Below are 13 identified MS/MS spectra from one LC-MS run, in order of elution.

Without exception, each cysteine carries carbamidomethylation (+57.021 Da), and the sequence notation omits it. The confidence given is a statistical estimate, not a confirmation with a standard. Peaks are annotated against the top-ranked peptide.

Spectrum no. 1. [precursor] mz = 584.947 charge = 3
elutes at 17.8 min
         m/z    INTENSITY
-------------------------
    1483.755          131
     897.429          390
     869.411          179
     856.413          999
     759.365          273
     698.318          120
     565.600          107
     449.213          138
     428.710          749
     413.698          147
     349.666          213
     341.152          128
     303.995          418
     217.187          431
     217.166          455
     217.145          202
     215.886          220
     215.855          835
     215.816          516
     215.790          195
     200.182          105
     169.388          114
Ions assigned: 759.365 is y6, 856.413 is y7, 428.710 is y7++, 698.318 is b6, 349.666 is b6++, 413.698 is b7++, 897.429 is b8, 449.213 is b8++, 341.152 is b3-H2O
Suggested sequence: DSRPNQQAPPTEEQR
Match confidence: 90%
Modified residues: none
Explained intensity: 45%

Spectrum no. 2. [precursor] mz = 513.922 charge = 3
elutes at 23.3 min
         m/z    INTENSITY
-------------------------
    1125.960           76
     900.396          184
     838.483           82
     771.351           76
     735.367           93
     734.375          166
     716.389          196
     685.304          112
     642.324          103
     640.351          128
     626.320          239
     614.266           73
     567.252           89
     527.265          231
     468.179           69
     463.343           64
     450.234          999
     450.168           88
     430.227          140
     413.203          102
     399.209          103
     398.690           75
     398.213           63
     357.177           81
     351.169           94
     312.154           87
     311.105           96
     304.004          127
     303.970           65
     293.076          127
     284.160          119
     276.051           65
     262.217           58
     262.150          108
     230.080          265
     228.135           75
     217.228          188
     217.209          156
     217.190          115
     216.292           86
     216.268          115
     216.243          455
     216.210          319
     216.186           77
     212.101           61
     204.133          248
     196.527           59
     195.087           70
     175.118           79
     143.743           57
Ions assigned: 175.118 is y1, 399.209 is y3, 527.265 is y4, 640.351 is y5, 642.324 is b5, 771.351 is b6, 900.396 is b7
Suggested sequence: QREVEEEIQSHR
Match confidence: 90%
Modified residues: none
Explained intensity: 13%

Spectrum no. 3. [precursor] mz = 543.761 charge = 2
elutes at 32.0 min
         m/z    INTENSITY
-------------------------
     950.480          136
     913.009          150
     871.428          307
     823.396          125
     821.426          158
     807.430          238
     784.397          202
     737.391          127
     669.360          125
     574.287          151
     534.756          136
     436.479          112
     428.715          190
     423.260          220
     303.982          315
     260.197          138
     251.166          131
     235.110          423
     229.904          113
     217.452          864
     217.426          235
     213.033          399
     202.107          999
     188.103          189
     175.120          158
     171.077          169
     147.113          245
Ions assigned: 147.113 is y1, 260.197 is y2, 423.260 is y3, 669.360 is y5, 784.397 is y6, 871.428 is y7, 188.103 is a2, 534.756 is p-H2O++
Suggested sequence: NTSDM(+15.99)VYLK
Match confidence: 99%
Modified residues: oxidation on M5
Explained intensity: 23%

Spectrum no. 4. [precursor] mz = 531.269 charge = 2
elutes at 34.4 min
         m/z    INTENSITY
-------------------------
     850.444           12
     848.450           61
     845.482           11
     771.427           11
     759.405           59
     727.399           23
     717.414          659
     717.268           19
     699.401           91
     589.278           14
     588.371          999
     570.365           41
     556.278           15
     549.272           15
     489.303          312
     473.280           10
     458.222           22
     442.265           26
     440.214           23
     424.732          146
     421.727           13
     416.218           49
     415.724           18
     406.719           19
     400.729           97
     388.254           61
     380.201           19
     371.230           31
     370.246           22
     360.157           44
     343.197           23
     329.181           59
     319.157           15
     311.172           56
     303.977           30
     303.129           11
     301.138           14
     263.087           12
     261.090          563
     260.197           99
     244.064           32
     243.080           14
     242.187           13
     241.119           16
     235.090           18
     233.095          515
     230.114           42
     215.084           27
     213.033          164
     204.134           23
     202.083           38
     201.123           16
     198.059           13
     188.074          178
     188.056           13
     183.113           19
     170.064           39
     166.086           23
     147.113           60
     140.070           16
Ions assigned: 147.113 is y1, 204.134 is y2, 319.157 is y3, 549.272 is y5, 759.405 is y7, 380.201 is y7++, 202.083 is b2, 303.129 is b3, 421.727 is y8-H2O++
Suggested sequence: SNTPIMVDGK
Match confidence: 90%
Modified residues: none
Explained intensity: 5%

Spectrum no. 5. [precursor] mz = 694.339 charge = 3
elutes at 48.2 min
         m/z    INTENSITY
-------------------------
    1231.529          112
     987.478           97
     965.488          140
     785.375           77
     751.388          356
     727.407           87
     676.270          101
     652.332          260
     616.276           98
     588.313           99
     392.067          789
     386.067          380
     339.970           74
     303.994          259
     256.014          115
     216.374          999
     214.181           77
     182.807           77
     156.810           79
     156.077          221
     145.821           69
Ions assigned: 652.332 is y5, 751.388 is y6, 965.488 is y8, 785.375 is b7, 987.478 is b9, 1231.529 is b11, 616.276 is b11++
Suggested sequence: LEEREAGTTEDVVFEQTK
Match confidence: 90%
Modified residues: none
Explained intensity: 25%

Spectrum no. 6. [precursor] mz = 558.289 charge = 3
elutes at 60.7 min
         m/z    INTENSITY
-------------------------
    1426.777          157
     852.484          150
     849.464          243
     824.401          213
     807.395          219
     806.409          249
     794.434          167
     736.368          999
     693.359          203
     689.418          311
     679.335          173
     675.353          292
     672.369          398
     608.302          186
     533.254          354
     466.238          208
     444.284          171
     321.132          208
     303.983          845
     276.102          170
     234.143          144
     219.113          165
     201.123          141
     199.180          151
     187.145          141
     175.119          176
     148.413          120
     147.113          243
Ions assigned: 147.113 is y1, 234.143 is y2, 608.302 is y5, 679.335 is y6, 736.368 is y7, 849.464 is y8, 693.359 is b7, 824.401 is b8, 675.353 is b7-H2O, 806.409 is b8-H2O, 807.395 is b8-NH3
Suggested sequence: GGHINLTMLGAM(+15.99)QVSK
Match confidence: 90%
Modified residues: oxidation on M12
Explained intensity: 44%

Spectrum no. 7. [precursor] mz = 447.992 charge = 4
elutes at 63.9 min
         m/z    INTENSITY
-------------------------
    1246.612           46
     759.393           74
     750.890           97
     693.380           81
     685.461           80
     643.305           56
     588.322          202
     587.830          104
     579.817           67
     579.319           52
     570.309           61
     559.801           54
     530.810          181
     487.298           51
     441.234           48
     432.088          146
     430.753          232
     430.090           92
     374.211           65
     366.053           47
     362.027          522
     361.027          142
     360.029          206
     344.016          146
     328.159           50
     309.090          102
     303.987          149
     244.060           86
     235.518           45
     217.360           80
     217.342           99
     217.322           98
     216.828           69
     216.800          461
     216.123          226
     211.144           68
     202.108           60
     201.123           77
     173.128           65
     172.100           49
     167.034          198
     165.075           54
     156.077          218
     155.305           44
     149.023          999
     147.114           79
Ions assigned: 374.211 is y6++, 430.753 is y7++, 487.298 is y8++, 530.810 is y9++, 587.830 is y10++, 759.393 is y13++, 201.123 is b2, 579.319 is y10-NH3++, 693.380 is y12-NH3++, 750.890 is y13-NH3++, 173.128 is a2, 579.817 is y10-NH3++ isotope
Suggested sequence: LSADDLNSLIAHAHRR
Match confidence: 90%
Modified residues: none
Explained intensity: 18%

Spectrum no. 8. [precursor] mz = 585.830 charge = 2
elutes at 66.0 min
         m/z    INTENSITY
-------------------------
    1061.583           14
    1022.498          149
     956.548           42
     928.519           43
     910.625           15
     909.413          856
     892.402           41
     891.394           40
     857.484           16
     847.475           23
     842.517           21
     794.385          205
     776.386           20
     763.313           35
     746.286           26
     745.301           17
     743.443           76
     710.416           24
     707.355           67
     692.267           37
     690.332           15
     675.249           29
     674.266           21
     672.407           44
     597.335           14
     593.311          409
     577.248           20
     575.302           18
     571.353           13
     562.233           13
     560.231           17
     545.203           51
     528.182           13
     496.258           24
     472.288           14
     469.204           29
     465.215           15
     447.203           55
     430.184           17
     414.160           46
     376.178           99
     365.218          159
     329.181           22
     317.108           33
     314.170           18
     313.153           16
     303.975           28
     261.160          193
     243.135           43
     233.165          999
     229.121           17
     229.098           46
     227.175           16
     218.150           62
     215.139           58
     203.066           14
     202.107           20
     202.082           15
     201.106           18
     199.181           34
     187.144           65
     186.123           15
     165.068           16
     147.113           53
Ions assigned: 147.113 is y1, 597.335 is y5, 710.416 is y6, 857.484 is y7, 928.519 is y8, 243.135 is b2, 314.170 is b3, 215.139 is a2
Suggested sequence: LEAFIEALHK
Match confidence: 90%
Modified residues: none
Explained intensity: 6%

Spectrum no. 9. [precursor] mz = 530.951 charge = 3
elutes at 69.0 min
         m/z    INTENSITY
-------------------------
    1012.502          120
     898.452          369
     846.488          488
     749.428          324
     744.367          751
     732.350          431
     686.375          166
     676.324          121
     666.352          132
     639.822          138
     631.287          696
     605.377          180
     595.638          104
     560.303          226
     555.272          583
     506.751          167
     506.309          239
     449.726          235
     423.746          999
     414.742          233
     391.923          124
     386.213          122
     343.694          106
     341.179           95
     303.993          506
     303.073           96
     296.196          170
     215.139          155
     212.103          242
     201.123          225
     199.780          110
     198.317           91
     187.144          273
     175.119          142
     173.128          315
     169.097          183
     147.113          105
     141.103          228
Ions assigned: 175.119 is y1, 686.375 is y6, 343.694 is y6++, 898.452 is y8, 449.726 is y8++, 1012.502 is y9, 506.751 is y9++, 555.272 is y10++, 201.123 is b2, 296.196 is b3-H2O, 173.128 is a2
Suggested sequence: ISLPAPNPDHIGGFR
Match confidence: 90%
Modified residues: none
Explained intensity: 26%
Probable second peptide in the scan: RLDMDLLGDGVEQK [z=3] - 147.113 is y1, 560.303 is y5, 631.287 is b5, 732.350 is y7, 744.367 is b6

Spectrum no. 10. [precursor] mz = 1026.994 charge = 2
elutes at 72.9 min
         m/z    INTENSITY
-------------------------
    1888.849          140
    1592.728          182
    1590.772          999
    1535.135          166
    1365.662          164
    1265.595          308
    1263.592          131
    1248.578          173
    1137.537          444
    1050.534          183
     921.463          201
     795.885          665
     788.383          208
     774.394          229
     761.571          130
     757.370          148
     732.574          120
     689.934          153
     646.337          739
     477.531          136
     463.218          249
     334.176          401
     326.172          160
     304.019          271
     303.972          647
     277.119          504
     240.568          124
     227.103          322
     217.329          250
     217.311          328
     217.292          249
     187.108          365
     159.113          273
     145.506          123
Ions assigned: 646.337 is y6, 774.394 is y7, 921.463 is y8, 1137.537 is y10, 1265.595 is y11, 1590.772 is y14, 795.885 is y14++, 187.108 is b2, 334.176 is b3, 463.218 is b4, 788.383 is b7, 757.370 is y7-NH3, 1248.578 is y11-NH3, 1888.849 is b17-H2O, 159.113 is a2, 227.103 is int. EP, 277.119 is int. FE, 326.172 is int. PEV
Suggested sequence: SVFEPEVQSEFQPVTSDK
Match confidence: 90%
Modified residues: none
Explained intensity: 66%

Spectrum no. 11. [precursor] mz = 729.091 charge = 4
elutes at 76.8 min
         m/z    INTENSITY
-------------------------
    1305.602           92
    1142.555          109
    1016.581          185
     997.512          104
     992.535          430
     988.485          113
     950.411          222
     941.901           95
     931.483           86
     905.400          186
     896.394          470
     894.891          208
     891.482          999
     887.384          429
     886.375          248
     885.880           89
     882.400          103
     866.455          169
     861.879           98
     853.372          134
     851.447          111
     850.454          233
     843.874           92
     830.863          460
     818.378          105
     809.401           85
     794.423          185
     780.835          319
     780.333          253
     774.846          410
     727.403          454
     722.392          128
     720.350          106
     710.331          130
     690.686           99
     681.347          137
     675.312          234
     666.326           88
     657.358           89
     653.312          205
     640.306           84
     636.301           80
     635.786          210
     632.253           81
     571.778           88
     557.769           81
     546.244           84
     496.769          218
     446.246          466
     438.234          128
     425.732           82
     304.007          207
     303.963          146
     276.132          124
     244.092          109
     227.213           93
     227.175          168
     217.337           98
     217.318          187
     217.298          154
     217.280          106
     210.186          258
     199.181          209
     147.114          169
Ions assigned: 147.114 is y1, 438.234 is y3, 640.306 is y5, 635.786 is y10++, 780.333 is y13++, 830.863 is y14++, 894.891 is y15++, 722.392 is b6, 850.454 is b7, 425.732 is b7++, 997.512 is b8, 720.350 is b18+++, 885.880 is y15-H2O++, 886.375 is y15-NH3++, 950.411 is y16-NH3++, 780.835 is y13++ isotope
Suggested sequence: LPHFNLQFQQTSSDFRPDDSDYQK
Match confidence: 90%
Modified residues: none
Explained intensity: 25%

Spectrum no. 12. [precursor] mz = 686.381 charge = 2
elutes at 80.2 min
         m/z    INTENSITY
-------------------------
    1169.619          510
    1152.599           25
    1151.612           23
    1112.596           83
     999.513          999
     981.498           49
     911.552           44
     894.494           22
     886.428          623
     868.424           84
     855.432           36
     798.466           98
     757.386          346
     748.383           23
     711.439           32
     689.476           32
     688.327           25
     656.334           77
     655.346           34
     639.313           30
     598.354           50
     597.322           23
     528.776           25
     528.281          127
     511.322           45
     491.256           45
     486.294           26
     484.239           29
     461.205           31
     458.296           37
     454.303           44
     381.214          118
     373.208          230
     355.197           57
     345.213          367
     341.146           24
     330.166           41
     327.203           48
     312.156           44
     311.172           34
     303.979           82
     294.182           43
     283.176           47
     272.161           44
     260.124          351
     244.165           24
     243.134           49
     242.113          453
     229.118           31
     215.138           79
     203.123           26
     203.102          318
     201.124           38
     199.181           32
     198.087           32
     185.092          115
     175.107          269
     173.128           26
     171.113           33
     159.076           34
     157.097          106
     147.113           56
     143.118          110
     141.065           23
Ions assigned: 147.113 is y1, 454.303 is y4, 511.322 is y5, 598.354 is y6, 711.439 is y7, 798.466 is y8, 911.552 is y9, 201.124 is b2, 330.166 is b3, 461.205 is b4, 312.156 is b3-H2O, 173.128 is a2
Suggested sequence: LSEMLSLSGPPLK
Match confidence: 90%
Modified residues: none
Explained intensity: 8%
Probable second peptide in the scan: TTGIIETQFSFK [z=2] - 203.102 is b2, 260.124 is b3, 294.182 is y2, 373.208 is b4, 381.214 is y3, 486.294 is b5, 528.281 is y4, 757.386 is y6, 886.428 is y7, 999.513 is y8, 1112.596 is y9, 1169.619 is y10

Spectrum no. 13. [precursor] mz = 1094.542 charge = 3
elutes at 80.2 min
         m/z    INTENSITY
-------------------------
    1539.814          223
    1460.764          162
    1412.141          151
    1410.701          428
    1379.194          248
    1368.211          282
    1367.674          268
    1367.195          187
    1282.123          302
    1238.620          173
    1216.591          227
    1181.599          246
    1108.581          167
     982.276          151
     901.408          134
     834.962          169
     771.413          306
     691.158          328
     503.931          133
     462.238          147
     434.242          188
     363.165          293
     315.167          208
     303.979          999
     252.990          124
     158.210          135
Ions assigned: 771.413 is y7, 1216.591 is y12, 1539.814 is y15, 1238.620 is y24++, 1282.123 is y25++, 1367.195 is y27++, 1410.701 is y28++, 363.165 is b4, 462.238 is b5, 434.242 is a5, 315.167 is int. SVQ
Suggested sequence: FSGAVSGLSDM(+15.99)GPGTSFKPIIGDSSVNPASVQR
Match confidence: 90%
Modified residues: oxidation on M11
Explained intensity: 42%

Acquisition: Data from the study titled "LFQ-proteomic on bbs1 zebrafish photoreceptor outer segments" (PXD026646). Sample source (organism): Danio rerio. The sample: material: photoreceptor outer segments (retina); genotype: bbs1 knockout; time: adult, 5 months; extract: sucrose gradient enriched outer segments. Digestion of the proteins employed trypsin. Recorded with HCD fragmentation (instrument: Q Exactive HF).